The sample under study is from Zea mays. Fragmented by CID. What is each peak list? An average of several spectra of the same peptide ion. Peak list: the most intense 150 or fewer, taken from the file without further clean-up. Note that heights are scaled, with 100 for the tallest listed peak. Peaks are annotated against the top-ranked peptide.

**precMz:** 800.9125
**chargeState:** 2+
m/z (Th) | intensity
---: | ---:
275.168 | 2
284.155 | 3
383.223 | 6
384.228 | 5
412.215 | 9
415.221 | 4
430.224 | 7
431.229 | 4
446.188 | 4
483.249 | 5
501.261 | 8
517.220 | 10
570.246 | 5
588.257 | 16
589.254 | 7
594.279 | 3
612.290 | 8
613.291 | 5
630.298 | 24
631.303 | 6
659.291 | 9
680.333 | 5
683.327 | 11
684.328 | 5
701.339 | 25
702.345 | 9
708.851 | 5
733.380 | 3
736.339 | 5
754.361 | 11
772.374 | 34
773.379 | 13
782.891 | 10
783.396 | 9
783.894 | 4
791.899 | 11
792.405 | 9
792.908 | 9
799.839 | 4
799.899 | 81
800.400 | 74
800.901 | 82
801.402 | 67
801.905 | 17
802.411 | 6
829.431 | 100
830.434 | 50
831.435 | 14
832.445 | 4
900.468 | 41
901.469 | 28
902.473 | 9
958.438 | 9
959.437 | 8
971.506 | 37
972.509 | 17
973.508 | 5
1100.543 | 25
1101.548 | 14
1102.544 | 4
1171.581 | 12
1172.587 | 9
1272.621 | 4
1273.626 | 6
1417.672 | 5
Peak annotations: 275.168 y2, 829.431 y8, 415.221 y8++, 900.468 y9, 971.506 y10, 1100.543 y11, 1171.581 y12, 1272.621 y13, 680.333 y14++, 430.224 b5, 501.261 b6, 630.298 b7, 701.339 b8, 772.374 b9, 412.215 b5-H2O, 483.249 b6-H2O, 612.290 b7-H2O, 683.327 b8-H2O, 754.361 b9-H2O, 791.899 p-H2O++, 800.901 p++, 431.229 b5 isotope, 613.291 b7-H2O isotope, 631.303 b7 isotope, 684.328 b8-H2O isotope, 702.345 b8 isotope, 773.379 b9 isotope, 792.405 p-H2O++ isotope, 792.908 p-H2O++ 2nd isotope, 801.402 p++ isotope, 801.905 p++ 2nd isotope, 802.411 p++ 3rd isotope, 830.434 y8 isotope, 831.435 y8 2nd isotope, 832.445 y8 3rd isotope, 901.469 y9 isotope, 902.473 y9 2nd isotope, 972.509 y10 isotope, 973.508 y10 2nd isotope, 1101.548 y11 isotope, 1102.544 y11 2nd isotope, 1172.587 y12 isotope, 1273.626 y13 isotope
Hits:
- AIGSTAEAAPSEGLAQK | almost certain
Formula: C67H113N19O26; Theoretical neutral mass: 1599.8104 Da; Explained intensity: 73%